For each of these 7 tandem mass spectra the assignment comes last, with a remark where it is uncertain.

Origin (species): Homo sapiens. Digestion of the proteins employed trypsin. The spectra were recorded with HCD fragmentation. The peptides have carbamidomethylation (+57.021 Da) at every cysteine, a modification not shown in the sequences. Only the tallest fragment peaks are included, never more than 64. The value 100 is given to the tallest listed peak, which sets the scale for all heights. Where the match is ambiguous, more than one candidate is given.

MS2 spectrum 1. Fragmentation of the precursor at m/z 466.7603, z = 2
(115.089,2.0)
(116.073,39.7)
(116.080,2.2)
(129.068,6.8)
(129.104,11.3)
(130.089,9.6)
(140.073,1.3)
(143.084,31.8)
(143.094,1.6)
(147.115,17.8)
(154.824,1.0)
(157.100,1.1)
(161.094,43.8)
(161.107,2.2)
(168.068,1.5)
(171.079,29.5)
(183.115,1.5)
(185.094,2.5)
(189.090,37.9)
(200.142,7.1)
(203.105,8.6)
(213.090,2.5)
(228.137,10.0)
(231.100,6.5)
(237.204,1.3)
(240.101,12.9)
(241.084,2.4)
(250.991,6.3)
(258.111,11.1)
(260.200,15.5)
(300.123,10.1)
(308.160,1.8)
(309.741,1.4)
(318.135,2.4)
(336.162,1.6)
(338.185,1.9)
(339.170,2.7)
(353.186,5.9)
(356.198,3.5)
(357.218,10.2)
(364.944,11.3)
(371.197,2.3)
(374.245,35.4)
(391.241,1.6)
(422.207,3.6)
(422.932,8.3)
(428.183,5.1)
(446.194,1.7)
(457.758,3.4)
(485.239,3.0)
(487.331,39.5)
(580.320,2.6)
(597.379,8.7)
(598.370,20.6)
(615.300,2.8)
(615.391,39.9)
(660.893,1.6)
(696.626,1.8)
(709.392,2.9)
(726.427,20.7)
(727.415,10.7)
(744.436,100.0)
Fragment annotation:
y6	744.436
a2	161.094
y5	615.391
y4	487.331
b2	189.090
y3	374.245
b2-H2O	171.079
y6-H2O	726.427
y5-NH3	598.370
y1	147.115
y2	260.200
int. EQ-H2O	240.101
y1-H2O	129.104
int. EQ	258.111
y6-NH3	727.415
y3-NH3	357.218
b3-H2O	300.123
int. IN	228.137
y1-NH3	130.089
int. TE-CO	203.105
int. IN-CO	200.142
int. TE	231.100
int. EQI-H2O	353.186
b4-H2O	428.183
int. QIN	356.198
precursor-H2O(2+)	457.758
int. TE-H2O	213.090
b3	318.135
int. EQI	371.197
b4	446.194
Leading candidate: STEQINLK
Confidence: 99%
Alternative assignments: none
Mass error: +9.2 ppm
Observed mass: 931.506 Da
Order not fixed by the main ion series: S1-T2

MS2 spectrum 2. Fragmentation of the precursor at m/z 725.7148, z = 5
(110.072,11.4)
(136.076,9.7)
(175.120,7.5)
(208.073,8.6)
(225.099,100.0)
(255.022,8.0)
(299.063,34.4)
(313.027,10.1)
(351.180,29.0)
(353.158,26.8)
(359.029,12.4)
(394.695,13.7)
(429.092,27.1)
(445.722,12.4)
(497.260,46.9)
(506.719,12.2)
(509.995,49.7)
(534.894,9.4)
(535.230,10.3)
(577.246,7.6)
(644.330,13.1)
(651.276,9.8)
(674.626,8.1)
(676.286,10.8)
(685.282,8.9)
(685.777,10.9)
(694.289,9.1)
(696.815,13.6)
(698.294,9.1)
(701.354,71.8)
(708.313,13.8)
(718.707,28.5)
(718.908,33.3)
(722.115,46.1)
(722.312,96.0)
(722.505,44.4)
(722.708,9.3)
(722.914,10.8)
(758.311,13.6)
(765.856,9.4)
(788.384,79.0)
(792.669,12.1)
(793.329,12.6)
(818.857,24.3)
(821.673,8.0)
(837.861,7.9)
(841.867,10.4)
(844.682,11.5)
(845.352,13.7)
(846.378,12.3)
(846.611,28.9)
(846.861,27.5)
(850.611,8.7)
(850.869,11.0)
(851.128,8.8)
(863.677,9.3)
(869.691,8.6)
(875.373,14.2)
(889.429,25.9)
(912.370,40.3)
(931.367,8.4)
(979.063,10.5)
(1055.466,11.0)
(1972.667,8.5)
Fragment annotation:
b2	225.099
precursor-NH3(5+) iso1	722.312
y7	788.384
y6	701.354
y4	497.260
precursor-NH3(5+)	722.115
b28(3+)	912.370
y6(2+)	351.180
b3	353.158
y8	889.429
b8	875.373
b17(2+)	845.352
y7(2+)	394.695
b15(2+)	758.311
y14(2+)	696.815
y5	644.330
b16-NH3(2+)	793.329
b9(2+)	506.719
b24(3+)	792.669
Imm-H	110.072
b14-NH3(2+)	685.777
b10(2+)	535.230
Imm-Y	136.076
b16(3+)	534.894
b14(2+)	694.289
b14-H2O(2+)	685.282
b27(3+)	869.691
y20(3+)	674.626
b25(3+)	821.673
y1	175.120
Leading candidate: SHQSSYGQHGSGSSQSSGYGQHGSSSGQTSGFGQHR with an M+1 precursor
Confidence: 55%
Alternative assignments: SHQSSYGQHGSGSSQSSGYGQ(+0.98)HGSSSGQTSGFGQHR 25%; SHQSSYGQHGSGSSQSSGYGQHGSSSGQ(+0.98)TSGFGQHR 5%
Protein: Filaggrin-2 (FLG2, Q5D862)
Species: Homo sapiens
Observed mass: 3623.538 Da (M+1 peak)

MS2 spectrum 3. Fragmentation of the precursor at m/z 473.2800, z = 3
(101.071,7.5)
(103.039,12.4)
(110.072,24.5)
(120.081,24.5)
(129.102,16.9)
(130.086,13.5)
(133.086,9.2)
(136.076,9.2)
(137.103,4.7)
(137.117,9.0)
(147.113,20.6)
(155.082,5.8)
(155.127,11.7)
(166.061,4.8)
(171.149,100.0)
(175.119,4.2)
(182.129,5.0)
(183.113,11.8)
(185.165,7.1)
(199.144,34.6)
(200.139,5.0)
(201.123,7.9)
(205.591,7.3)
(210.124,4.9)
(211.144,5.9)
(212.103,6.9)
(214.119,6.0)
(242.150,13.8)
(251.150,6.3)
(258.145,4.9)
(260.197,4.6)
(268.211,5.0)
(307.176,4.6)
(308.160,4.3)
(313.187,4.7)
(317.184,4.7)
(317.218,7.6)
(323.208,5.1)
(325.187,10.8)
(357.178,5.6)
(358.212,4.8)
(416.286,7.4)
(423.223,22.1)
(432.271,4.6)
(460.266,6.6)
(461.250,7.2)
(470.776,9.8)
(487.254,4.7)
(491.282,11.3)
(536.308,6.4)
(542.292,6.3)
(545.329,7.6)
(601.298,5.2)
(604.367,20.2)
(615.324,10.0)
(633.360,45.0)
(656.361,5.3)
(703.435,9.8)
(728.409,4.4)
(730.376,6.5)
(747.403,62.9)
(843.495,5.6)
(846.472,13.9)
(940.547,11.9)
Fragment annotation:
Imm-H	110.072
y1	147.113
y1-H2O	129.102
y1-NH3	130.086
y9	940.547
b6-NH3	615.324
y9(2+)	470.776
y3	317.218
y5	545.329
a1	101.071
y4	416.286
b4-NH3	461.250
b4-H2O	460.266
int. QEV	357.178
y8	843.495
y6-NH3	656.361
b3-H2O	323.208
a2	200.139
b2-H2O	210.124
y2	260.197
b7-NH3	728.409
Leading candidate: QVIHPGLQEVGLK
Confidence: 99%
Alternative assignments: none
Mass error: +6.5 ppm
Protein: MAX gene-associated protein (MGA, Q8IWI9)
Species: Homo sapiens
Observed mass: 1416.818 Da
Order not fixed by the main ion series: Q1-H4, G6-Q8

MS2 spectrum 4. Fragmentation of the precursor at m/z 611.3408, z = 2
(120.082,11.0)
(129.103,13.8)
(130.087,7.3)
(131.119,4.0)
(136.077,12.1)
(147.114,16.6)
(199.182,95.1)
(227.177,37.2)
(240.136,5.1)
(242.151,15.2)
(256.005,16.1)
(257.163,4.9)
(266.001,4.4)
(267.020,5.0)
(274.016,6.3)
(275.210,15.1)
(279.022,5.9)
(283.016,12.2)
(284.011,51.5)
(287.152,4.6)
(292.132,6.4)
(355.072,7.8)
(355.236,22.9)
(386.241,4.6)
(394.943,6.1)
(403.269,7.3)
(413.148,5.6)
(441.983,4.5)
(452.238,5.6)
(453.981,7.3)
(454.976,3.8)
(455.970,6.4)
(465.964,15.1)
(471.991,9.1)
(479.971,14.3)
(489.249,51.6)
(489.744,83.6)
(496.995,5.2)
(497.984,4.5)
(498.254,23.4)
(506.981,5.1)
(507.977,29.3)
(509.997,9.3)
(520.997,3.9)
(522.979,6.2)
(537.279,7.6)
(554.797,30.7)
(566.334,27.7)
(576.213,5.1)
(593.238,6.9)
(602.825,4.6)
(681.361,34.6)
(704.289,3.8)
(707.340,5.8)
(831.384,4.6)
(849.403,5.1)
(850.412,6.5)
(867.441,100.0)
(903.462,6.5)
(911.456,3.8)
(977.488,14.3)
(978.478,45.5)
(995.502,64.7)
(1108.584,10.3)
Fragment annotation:
y6	867.441
a2	199.182
y7-NH3(2+)	489.744
y7	995.502
y7-H2O(2+)	489.249
y7-NH3	978.478
b2	227.177
y5	681.361
y8(2+)	554.797
y4	566.334
y7(2+)	498.254
b3	355.236
y1	147.114
int. LQ	242.151
y2	275.210
y7-H2O	977.488
y1-H2O	129.103
Imm-Y	136.077
y8	1108.584
y3	403.269
y1-NH3	130.087
int. QWDY	593.238
y6-NH3	850.412
int. YQ	292.132
int. QK	257.163
y3-NH3	386.241
precursor-NH3(2+)	602.825
Leading candidate: LLQWDYQKK
Confidence: 99%
Alternative assignments: none
Mass error: +9.6 ppm
Protein: T-complex protein 11-like protein 2 (TCP11L2, Q8N4U5)
Species: Homo sapiens
Observed mass: 1220.667 Da
Order not fixed by the main ion series: none

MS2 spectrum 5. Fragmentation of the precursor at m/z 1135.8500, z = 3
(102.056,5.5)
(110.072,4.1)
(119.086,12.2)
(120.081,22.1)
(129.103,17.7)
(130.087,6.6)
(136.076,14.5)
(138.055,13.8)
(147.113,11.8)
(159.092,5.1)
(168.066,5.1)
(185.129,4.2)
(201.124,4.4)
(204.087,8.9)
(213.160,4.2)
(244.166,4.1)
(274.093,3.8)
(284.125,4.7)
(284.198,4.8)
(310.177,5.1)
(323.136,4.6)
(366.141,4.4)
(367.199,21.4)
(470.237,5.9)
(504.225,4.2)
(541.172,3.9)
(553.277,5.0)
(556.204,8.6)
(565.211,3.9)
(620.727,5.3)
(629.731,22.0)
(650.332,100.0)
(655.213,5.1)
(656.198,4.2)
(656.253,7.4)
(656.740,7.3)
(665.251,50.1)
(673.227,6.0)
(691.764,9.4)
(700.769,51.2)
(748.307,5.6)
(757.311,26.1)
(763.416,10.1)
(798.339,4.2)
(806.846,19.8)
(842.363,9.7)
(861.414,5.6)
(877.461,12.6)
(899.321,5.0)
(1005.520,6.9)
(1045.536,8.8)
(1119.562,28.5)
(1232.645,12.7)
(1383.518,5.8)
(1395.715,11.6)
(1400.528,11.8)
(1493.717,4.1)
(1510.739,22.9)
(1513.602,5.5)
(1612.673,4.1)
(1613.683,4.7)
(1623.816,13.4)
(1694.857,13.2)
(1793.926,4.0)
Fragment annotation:
y5	650.332
y9	1119.562
y12	1510.739
y3	367.199
y1-H2O	129.103
Imm-Y	136.076
y13	1623.816
y14	1694.857
y10	1232.645
y7	877.461
y1	147.113
y11	1395.715
y6	763.416
y8	1005.520
y1-NH3	130.087
int. INQN	470.237
Imm-E	102.056
Imm-W	159.092
y2	310.177
y4	553.277
int. ALV	284.198
int. PWGY	504.225
int. LV	213.160
int. AL	185.129
y12-NH3	1493.717
y15	1793.926
Leading candidate: (+42.01)-QPNCDDPETEEAALVAIDYINQNLPWGYK
Confidence: 90%
Alternative assignments: none
Mass error: -6.6 ppm
Protein: Alpha-2-HS-glycoprotein (AHSG, P02765)
Species: Homo sapiens
Observed mass: 3404.528 Da
Order not fixed by the main ion series: Q1-L14

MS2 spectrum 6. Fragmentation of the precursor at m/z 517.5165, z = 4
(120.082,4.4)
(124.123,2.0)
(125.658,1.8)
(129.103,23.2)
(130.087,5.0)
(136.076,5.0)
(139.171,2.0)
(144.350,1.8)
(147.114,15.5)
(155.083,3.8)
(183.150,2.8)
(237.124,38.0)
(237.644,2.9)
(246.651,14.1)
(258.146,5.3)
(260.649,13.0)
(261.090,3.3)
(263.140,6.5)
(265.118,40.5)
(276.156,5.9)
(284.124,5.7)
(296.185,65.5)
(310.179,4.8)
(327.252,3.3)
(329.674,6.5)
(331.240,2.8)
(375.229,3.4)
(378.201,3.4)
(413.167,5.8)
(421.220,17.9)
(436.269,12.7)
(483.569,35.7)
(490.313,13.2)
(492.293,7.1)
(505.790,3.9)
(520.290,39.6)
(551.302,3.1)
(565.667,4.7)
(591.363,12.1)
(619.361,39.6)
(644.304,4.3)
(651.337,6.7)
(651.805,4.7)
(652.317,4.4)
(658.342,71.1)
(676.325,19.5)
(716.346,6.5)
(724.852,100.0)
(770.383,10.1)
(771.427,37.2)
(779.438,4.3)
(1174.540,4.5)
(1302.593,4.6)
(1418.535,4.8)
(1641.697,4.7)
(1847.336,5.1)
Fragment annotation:
y12(2+)	724.852
b2	265.118
b5	619.361
b4	520.290
a2	237.124
y12(3+)	483.569
y1-H2O	129.103
y11(2+)	676.325
b3	421.220
y1	147.114
b4(2+)	260.649
a5	591.363
a4	492.293
y5	651.337
y12-NH3(2+)	716.346
y2	276.156
int. PGEE	413.167
int. PGE	284.124
y2-H2O	258.146
y1-NH3	130.087
Imm-Y	136.076
b5(2+)	310.179
Imm-F	120.082
y6	779.438
int. PG	155.083
y3	375.229
Leading candidate: TYRVVPGEEEQKFEVEK
Confidence: 99%
Alternative assignments: none
Mass error: +2.3 ppm
Protein: Tissue-type plasminogen activator (PLAT, P00750)
Species: Homo sapiens
Observed mass: 2066.037 Da
Order not fixed by the main ion series: T1-Y2, G7-Q11, F13-E14

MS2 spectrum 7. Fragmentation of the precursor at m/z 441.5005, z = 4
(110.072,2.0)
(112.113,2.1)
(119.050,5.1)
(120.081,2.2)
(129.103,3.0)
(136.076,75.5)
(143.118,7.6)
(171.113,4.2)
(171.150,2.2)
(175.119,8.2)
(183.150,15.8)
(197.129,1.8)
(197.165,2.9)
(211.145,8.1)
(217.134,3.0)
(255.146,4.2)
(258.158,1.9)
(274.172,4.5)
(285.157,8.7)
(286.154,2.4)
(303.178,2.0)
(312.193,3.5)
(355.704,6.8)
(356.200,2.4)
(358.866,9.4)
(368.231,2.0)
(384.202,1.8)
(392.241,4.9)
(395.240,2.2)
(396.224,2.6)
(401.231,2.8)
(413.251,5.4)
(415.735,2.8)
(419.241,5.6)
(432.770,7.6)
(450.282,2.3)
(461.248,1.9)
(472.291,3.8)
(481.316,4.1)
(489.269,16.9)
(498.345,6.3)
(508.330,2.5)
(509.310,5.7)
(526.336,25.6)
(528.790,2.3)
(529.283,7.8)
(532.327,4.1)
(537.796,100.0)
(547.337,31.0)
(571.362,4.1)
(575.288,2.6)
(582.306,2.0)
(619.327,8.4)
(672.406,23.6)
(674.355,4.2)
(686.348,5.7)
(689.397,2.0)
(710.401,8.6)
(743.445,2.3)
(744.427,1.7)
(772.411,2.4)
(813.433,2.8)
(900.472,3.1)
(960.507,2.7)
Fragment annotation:
y9(2+)	537.796
Imm-Y	136.076
b5	526.336
y8(2+)	489.269
y9(3+)	358.866
int. LNG	285.157
y10(2+)	619.327
y1	175.119
y9-NH3(2+)	529.283
int. GL-CO	143.118
b5-NH3	509.310
b4	413.251
y6	674.355
int. GL	171.113
int. PFR	401.231
y7-NH3	813.433
y7(2+)	415.735
y8-NH3	960.507
b4-NH3	396.224
y5	575.288
b5-H2O	508.330
y2-NH3	286.154
y9-H2O(2+)	528.790
Imm-F	120.081
b4-H2O	395.240
y2	303.178
b6	689.397
y4	461.248
Leading candidate: KLNGLYPFRVNSAQR
Confidence: 99%
Alternative assignments: none
Mass error: +5.1 ppm
Protein: Plasminogen activator inhibitor 2 (SERPINB2, P05120)
Species: Homo sapiens
Observed mass: 1761.973 Da
Order not fixed by the main ion series: K1-G4, S12-A13